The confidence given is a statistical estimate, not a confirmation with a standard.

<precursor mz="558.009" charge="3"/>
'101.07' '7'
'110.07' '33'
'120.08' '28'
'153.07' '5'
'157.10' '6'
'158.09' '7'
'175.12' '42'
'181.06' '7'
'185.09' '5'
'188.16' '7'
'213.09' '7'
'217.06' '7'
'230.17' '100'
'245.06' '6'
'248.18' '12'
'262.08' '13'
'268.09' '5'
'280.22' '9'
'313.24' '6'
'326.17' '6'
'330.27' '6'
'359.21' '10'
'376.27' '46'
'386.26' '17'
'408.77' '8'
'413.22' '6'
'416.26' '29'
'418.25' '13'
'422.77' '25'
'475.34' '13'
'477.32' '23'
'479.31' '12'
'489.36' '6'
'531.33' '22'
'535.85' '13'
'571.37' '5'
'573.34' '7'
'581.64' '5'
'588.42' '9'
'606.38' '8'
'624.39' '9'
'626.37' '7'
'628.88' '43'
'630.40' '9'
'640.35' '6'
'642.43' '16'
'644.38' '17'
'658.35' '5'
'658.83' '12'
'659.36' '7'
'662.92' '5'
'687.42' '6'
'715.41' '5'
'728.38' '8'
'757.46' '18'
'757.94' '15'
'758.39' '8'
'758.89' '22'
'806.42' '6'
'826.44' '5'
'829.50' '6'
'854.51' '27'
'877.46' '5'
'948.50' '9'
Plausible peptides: {"(+229.16)-K(+229.16)QELLADIQR": "99%"}
Molecular formula: C68[13C]8H132N18[15N]2O21 | Calculated monoisotopic mass: 1671.0085 Da | Share of listed intensity explained: 33% | Bond coverage: 6 of 9 | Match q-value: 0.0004 | Order not shown by the fragments: K1-E3, I8-Q9
Labelled peaks: 175.12 y1 | 416.26 y3 | 715.41 y6 | 422.77 b3++ | 479.31 b4++ | 535.85 b5++ | 571.37 b6++ | 628.88 b7++ | 158.09 y1-NH3 | 101.07 Q immonium | 230.17 cleaved tag

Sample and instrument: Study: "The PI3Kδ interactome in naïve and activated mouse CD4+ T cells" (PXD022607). Origin (species): Mus musculus. Cleavage enzyme: trypsin. The fragmentation method was HCD, and the measurements were made on Q Exactive Plus.